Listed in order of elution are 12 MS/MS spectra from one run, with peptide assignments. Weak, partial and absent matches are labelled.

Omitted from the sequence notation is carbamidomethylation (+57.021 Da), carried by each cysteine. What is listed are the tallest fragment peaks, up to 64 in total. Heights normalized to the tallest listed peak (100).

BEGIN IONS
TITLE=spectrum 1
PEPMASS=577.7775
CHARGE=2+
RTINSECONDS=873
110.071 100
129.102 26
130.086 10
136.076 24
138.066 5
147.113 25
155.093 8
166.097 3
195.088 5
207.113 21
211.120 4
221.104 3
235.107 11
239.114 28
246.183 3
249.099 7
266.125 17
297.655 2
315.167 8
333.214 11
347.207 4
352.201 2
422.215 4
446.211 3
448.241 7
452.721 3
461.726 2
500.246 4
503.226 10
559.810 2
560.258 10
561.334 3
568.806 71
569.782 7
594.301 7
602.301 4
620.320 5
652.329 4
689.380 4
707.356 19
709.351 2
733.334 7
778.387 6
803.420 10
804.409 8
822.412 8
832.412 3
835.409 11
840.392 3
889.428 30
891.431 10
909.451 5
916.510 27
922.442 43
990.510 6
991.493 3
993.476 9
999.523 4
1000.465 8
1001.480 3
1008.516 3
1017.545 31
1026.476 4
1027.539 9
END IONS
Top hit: QHSNPSEEVK
Reliability: toss-up, 55%
Measured neutral mass: 1153.540 Da
Interpreted peaks: 110.071 (Imm-H); 129.102 (y1-18); 130.086 (y1-17); 147.113 (y1); 246.183 (y2); 249.099 (b2-17); 266.125 (b2); 889.428 (y8)
Apparently also in the isolation window: HTLNQIDSVK [z=2] - 239.114 (b2); 333.214 (y3); 352.201 (b3); 448.241 (y4); 594.301 (b5); 689.380 (y6); 822.412 (b7); 916.510 (y8); 1008.516 (b9)

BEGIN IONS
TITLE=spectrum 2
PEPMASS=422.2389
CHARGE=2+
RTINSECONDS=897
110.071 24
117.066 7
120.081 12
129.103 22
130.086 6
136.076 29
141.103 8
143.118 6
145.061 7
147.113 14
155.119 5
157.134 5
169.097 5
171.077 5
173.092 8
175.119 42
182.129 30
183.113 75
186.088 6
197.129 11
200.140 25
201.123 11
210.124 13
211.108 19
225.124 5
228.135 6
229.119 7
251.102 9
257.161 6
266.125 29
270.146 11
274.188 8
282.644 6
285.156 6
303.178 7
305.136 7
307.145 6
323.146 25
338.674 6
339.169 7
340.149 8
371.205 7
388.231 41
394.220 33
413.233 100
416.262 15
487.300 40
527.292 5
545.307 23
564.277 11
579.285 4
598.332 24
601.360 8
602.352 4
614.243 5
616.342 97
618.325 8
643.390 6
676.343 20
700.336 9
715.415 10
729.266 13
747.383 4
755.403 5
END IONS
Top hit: QVEVNVR
Reliability: very likely, 95%
PTMs: none; Molecular formula: C35H62N12O12; Calculated monoisotopic mass: 842.4610 Da; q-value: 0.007; Measured neutral mass: 842.463 Da
Interpreted peaks: 175.119 (y1); 200.140 (a2); 201.123 (int(VE-28)); 210.124 (b2-18); 211.108 (b2-17); 228.135 (b2); 229.119 (int(VE)); 257.161 (y2-17); 274.188 (y2); 339.169 (b3-18); 340.149 (b3-17); 371.205 (y3-17); 388.231 (y3); 413.233 (parent-18(2+)); 487.300 (y4); 598.332 (y5-18); 616.342 (y5); 715.415 (y6)

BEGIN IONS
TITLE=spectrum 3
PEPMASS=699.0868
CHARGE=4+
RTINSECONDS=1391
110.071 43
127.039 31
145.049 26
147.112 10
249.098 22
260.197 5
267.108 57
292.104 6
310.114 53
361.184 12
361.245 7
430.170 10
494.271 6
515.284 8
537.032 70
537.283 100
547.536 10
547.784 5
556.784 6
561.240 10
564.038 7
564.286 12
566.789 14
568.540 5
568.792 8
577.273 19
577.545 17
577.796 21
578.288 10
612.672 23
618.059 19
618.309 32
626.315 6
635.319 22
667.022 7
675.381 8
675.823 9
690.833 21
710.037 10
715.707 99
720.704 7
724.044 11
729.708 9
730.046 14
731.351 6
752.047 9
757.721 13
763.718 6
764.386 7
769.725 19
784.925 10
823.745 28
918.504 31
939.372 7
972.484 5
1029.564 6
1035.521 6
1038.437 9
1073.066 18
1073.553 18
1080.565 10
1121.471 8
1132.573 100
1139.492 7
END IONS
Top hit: no peptide assigned
Measured neutral mass: 2792.318 Da

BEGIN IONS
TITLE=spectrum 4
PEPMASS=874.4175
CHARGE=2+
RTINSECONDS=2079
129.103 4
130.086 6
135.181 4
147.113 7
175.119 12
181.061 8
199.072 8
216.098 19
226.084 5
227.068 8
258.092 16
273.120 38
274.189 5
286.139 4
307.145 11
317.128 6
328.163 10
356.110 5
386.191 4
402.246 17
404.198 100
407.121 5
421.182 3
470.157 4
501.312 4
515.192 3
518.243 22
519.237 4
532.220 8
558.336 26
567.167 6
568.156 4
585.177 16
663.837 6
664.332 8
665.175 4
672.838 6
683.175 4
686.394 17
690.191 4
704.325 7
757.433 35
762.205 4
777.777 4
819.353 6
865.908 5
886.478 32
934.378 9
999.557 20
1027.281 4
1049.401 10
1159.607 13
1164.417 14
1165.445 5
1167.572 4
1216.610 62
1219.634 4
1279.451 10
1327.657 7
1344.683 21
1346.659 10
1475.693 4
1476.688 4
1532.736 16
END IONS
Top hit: no peptide assigned
Measured neutral mass: 1746.820 Da

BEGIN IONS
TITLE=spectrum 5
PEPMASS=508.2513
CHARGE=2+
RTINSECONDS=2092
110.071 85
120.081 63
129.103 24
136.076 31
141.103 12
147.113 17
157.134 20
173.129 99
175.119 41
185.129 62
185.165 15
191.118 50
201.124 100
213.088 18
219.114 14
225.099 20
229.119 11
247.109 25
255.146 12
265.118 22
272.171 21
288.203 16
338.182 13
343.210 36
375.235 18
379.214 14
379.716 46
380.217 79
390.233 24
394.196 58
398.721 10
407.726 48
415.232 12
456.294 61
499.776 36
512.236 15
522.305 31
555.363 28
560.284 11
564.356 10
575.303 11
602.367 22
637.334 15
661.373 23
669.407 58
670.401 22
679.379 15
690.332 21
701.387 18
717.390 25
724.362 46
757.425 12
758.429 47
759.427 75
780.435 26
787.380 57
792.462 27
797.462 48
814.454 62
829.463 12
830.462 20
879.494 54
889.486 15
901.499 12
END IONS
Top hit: no reliable match
Measured neutral mass: 1014.488 Da
Several fragments fit a peptide of similar m/z: AFQNVIAPR [z=2] - 175.119 (y1); 219.114 (b2); 272.171 (y2); 343.210 (y3); 456.294 (y4); 555.363 (y5); 560.284 (b5); 669.407 (y6); 797.462 (y7)

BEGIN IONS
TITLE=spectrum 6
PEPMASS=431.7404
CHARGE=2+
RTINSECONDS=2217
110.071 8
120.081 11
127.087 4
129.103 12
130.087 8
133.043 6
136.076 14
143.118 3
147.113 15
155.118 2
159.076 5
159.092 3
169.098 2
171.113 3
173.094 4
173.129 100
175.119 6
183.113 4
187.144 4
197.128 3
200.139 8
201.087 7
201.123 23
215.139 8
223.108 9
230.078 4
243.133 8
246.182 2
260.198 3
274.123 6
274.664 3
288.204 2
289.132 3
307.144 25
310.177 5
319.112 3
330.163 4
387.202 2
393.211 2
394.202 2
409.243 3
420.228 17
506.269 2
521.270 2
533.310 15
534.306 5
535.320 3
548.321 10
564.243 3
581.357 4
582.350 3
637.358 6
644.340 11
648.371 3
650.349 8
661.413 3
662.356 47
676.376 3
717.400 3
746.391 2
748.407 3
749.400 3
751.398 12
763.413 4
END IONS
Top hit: not identified
Measured neutral mass: 861.466 Da

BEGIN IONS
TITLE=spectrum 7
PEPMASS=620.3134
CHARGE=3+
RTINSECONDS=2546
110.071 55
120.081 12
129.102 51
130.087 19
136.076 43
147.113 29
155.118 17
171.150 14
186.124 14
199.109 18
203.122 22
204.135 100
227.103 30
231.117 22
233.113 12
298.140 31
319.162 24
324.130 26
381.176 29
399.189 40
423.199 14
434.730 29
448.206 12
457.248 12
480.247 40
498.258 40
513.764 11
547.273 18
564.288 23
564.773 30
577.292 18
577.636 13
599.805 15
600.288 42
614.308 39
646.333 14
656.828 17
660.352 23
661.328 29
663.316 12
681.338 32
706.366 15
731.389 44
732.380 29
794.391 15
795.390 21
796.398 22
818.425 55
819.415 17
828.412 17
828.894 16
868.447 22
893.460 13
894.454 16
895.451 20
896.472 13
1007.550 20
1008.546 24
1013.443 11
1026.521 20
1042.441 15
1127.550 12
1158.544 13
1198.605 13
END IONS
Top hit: unidentified
Measured neutral mass: 1857.918 Da

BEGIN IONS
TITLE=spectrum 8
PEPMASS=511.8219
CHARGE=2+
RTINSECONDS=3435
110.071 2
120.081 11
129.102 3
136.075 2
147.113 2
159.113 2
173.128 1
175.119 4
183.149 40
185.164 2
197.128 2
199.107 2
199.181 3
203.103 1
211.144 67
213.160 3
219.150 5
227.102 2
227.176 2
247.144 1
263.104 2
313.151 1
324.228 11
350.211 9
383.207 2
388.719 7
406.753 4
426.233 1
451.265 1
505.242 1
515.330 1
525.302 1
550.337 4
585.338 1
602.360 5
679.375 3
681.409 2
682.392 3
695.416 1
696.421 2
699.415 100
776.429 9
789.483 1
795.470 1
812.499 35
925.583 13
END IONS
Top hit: unidentified
Measured neutral mass: 1021.629 Da

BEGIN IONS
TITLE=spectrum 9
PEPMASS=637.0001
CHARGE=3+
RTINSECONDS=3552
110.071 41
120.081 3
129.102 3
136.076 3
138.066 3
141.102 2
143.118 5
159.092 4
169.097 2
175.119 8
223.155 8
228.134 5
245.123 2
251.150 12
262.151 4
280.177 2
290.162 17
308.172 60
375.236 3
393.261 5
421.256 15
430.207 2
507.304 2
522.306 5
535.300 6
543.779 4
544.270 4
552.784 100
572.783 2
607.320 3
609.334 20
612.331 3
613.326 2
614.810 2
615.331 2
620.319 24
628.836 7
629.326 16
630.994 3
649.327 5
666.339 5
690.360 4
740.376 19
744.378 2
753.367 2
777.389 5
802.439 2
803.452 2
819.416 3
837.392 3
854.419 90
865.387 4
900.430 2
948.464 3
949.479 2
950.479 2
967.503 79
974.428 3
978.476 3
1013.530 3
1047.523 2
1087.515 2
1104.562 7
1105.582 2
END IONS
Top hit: unassigned
Measured neutral mass: 1907.978 Da
Several fragments fit a peptide of similar m/z: GLHLNMSFISR [z=2] - 175.119 (y1); 262.151 (y2); 308.172 (b3); 375.236 (y3); 421.256 (b4); 522.306 (y4); 535.300 (b5); 609.334 (y5); 666.339 (b6); 740.376 (y6); 753.367 (b7); 854.419 (y7); 967.503 (y8); 1013.530 (b9); 1104.562 (y9)

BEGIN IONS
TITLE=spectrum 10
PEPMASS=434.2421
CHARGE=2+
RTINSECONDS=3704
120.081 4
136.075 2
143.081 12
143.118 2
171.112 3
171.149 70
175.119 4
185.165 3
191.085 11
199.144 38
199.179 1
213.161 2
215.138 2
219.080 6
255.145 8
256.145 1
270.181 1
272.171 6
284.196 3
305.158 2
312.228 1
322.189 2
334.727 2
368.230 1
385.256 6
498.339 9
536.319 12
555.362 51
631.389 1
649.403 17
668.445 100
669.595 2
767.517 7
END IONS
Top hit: not identified
Measured neutral mass: 866.470 Da

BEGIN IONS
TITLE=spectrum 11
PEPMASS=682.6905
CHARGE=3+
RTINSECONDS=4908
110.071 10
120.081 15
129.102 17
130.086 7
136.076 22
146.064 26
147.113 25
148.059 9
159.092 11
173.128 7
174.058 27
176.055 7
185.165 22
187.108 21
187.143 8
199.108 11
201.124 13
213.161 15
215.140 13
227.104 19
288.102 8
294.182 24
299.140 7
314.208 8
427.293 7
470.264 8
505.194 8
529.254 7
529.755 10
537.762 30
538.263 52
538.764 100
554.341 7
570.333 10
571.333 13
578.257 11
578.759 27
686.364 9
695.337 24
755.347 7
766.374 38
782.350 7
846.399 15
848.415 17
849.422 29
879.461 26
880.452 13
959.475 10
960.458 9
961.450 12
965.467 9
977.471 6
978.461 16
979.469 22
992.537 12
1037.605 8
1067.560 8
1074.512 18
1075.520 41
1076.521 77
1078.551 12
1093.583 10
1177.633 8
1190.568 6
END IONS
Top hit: ITFDAFPGEPDKELNPKK
Reliability: long shot, 30%
Measured neutral mass: 2045.050 Da
Interpreted peaks: 120.081 (Imm-F); 129.102 (y1-18); 130.086 (y1-17); 147.113 (y1); 187.143 (a2); 215.140 (b2); 695.337 (b6); 849.422 (b8); 960.458 (b9-18); 978.461 (b9); 1075.520 (b10)

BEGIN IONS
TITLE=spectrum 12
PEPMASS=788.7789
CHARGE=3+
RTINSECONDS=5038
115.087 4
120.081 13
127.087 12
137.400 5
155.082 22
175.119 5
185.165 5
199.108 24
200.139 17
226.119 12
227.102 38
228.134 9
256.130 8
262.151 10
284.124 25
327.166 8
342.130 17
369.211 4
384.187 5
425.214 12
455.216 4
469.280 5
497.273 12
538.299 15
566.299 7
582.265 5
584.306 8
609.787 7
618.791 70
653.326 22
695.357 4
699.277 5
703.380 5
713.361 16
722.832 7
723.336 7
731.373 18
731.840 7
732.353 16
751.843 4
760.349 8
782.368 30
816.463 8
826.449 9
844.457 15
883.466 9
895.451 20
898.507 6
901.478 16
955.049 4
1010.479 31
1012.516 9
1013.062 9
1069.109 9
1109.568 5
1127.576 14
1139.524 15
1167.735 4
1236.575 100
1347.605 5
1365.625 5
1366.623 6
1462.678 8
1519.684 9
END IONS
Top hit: none found
Measured neutral mass: 2363.315 Da

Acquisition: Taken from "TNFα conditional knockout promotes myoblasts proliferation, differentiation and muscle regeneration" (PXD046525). Taxon: Mus musculus. Sample details: material: primary myoblasts; genotype: floxed control (Tnf flox); time: 2 days differentiation; extract: cytoplasmic protein fraction. enzyme=trypsin. Precursors were fragmented using HCD; instrument: Orbitrap Exploris 480.